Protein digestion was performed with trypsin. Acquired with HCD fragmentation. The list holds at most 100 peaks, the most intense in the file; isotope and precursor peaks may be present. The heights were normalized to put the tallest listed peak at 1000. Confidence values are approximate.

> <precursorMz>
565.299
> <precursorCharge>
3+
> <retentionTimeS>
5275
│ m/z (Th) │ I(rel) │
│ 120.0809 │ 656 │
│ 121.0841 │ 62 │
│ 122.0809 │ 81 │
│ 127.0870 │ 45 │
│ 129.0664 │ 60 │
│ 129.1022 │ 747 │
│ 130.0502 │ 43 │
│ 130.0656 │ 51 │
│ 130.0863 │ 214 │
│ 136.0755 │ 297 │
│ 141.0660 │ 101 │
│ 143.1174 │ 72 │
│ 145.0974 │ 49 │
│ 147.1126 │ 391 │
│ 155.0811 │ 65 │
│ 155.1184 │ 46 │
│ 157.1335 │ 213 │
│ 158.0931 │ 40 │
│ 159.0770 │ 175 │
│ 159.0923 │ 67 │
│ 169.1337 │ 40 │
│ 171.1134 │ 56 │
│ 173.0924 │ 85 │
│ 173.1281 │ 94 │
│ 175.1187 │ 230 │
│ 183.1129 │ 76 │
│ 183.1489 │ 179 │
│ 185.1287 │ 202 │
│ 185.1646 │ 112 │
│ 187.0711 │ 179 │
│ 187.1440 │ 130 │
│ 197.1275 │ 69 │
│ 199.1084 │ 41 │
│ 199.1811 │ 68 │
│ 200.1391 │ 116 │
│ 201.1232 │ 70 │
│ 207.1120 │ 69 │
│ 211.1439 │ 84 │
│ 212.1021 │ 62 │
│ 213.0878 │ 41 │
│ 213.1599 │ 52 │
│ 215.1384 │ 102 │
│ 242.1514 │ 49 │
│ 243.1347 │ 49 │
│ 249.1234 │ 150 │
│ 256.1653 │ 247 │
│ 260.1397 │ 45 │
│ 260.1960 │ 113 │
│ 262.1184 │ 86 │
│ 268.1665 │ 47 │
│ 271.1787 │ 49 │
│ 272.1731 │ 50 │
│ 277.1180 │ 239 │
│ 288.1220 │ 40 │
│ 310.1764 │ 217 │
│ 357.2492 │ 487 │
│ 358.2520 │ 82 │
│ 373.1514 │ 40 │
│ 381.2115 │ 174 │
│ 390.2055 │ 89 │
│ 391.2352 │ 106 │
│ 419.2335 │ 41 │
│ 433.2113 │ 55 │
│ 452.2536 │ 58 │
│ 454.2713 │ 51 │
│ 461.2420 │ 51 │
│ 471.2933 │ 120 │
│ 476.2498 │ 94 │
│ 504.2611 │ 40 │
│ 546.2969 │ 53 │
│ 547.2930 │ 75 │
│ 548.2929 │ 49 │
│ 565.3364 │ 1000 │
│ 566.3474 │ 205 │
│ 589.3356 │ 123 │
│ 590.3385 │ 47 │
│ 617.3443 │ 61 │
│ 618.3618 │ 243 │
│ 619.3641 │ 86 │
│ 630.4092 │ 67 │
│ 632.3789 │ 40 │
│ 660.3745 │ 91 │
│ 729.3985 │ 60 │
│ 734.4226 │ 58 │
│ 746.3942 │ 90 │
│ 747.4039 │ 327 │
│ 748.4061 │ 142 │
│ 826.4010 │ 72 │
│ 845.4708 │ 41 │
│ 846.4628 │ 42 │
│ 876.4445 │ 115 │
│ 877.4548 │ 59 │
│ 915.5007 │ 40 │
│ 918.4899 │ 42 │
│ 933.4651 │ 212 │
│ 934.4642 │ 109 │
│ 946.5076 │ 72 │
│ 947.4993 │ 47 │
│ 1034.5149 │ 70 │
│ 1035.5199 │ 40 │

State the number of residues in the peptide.
It contains 15 residues.

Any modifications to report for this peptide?
The answer is no.

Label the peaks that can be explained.
147.11,y1 +K
260.20,y2 +I
357.25,y3 +P
471.29,y4 +N
618.36,y5 +F
747.40,y6 +E
876.44,y7 +E
933.47,y8 +G
1034.51,y9 +T
200.14,b2 +AK
476.25,b4 +FE
589.34,b5 +I
660.37,b6 +A
381.21,b7++ +T
129.10,y1-H2O
130.09,y1-NH3
454.27,y4-NH3
729.40,y6-H2O
183.11,b2-NH3
632.38,a6
461.24,internal FEIA
120.08,Imm-F
121.08,Imm-F iso1
358.25,y3 iso1
590.34,b5 iso1
619.36,y5 iso1
748.41,y6 iso1
877.45,y7 iso1
934.46,y8 iso1
1035.52,y9 iso1

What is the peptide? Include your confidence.
1) AKFEIATGEEFNPIK (very strong)